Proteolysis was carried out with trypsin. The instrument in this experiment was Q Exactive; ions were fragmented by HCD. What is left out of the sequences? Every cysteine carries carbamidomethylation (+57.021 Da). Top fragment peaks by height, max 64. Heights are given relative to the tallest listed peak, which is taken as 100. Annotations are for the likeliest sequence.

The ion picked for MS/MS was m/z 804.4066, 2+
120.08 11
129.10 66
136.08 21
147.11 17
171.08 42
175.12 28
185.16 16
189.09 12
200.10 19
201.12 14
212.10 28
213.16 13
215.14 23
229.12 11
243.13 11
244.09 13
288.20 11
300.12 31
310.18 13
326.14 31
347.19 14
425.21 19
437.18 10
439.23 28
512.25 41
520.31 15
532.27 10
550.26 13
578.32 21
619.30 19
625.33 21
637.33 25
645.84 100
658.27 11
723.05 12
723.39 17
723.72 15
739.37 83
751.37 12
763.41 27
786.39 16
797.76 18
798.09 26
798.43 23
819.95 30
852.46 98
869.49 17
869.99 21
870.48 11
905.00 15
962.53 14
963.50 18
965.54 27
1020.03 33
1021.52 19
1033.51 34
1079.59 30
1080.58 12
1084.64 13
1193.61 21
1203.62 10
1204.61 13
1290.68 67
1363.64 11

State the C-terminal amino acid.
Arginine (R).

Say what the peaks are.
175.12 y1 +R, 425.21 y3 +SY, 512.25 y4 +S, 625.33 y5 +L, 739.37 y6 +N, 852.46 y7 +I, 965.54 y8 +L, 1079.59 y9 +N, 1193.61 y10 +N, 1290.68 y11 +P, 645.84 y11++, 189.09 b2 +ST, 637.33 y11-NH3++, 171.08 b2-H2O, 300.12 b3-H2O, 201.12 internal-LS, 212.10 internal-PN, 326.14 internal-PNN, 439.23 internal-PNNL, 136.08 Imm-Y

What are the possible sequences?
STEPNNLINLSSYR
Certainty: confident

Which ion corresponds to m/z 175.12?
The annotation at m/z 175.12 is y1, which stands for the last residue (R), charge 1+.

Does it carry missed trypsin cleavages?
None were missed.